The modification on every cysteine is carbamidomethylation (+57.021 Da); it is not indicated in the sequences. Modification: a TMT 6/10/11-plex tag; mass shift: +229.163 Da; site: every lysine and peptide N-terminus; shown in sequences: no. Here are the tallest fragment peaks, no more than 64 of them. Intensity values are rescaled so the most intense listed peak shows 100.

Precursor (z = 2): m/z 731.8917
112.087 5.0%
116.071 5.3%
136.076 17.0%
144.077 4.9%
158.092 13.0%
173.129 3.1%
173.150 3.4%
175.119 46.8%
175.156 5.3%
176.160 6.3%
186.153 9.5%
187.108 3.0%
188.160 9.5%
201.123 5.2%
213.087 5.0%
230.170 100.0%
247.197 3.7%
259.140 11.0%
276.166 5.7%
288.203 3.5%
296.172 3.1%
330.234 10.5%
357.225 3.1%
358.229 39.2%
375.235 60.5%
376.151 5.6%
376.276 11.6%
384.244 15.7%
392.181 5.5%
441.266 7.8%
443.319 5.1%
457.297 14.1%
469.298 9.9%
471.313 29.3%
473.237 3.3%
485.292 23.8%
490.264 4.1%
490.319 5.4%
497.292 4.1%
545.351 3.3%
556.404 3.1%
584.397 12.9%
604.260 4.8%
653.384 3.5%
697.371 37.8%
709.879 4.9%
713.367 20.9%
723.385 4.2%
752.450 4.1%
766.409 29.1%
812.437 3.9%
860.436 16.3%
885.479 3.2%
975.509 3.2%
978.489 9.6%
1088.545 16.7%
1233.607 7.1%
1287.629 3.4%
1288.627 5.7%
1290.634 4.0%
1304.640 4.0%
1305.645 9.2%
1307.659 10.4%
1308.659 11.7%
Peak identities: 175.12 y1, 276.17 y2, 375.24 y3, 490.26 y4, 766.41 y6, 978.49 y8, 384.24 b2, 485.29 b3, 697.37 b5, 860.44 b6, 1088.55 b8, 158.09 y1-NH3, 259.14 y2-NH3, 357.23 y3-H2O, 473.24 y4-NH3, 457.30 a3, 173.13 VT-CO internal, 201.12 VT internal, 213.09 PD internal, 376.15 PDY internal, 392.18 DYI internal, 604.26 PDYID internal, 112.09 imm R-NH3, 136.08 imm Y, 230.17 whole tag
Best match: PGTPDYIDVTR
Confidence: confident
Also possible: -
Modified residues: only the fixed ones
Chemical formula: C62[13C]4H104N15[15N]O21
Matched intensity: 60%
Backbone bonds with an ion: 8 of 10
Source protein: Titin (Ttn, A2ASS6)
Cleavage: one end was not made by the enzyme

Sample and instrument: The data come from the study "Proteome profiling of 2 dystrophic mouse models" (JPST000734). The sample material stems from Mus musculus. Conditions of this sample: strain: C57BL/6 background; material: tibialis anterior muscle; health: mixed: healthy and Duchenne muscular dystrophy models; time: 16 weeks of age; multiplexed genotypes: wild type, mdx, mdx52 (3 mice each); fraction: IEF fraction 22. Proteins were subjected to digestion with trypsin. Acquisition: HCD on Q Exactive.